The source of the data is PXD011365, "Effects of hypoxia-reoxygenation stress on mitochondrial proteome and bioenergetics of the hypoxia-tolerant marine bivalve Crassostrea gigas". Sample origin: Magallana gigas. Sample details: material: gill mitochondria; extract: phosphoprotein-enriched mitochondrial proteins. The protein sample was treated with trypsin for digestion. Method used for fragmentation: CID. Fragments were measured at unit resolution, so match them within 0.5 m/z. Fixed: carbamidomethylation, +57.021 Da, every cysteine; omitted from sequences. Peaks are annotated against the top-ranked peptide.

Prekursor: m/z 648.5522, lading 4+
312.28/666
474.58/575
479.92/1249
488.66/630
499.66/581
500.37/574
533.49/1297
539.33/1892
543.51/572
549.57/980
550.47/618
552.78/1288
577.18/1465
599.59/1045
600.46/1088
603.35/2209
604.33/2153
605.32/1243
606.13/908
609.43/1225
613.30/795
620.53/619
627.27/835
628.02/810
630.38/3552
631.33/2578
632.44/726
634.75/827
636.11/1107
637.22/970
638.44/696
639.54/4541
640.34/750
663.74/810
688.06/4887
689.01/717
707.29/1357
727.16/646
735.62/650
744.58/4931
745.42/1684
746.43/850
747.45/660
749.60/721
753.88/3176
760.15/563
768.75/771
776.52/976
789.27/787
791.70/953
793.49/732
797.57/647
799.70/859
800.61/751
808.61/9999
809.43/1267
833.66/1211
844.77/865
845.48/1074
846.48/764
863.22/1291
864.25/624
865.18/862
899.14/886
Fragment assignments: 630.38 y10^2+, 688.06 y11^2+, 744.58 y12^2+, 808.61 y13^2+, 865.18 y14^2+, 577.18 y14^3+, 613.30 b6, 863.22 b8, 552.78 b10^2+, 609.43 b11^2+, 797.57 b14^2+, 864.25 b8 iso1
Top candidate: SAHDSDYSIQIDNFWTPEGRPR
Assignment confidence: 90%
Other possibilities: nothing close
Modified residues: none | Calculated mass: 2590.1837 Da | Matched intensity: 36% | Measured neutral mass: 2590.180 Da | Order taken from the database: S1-D6, Y7-S8, N13-F14, W15-R22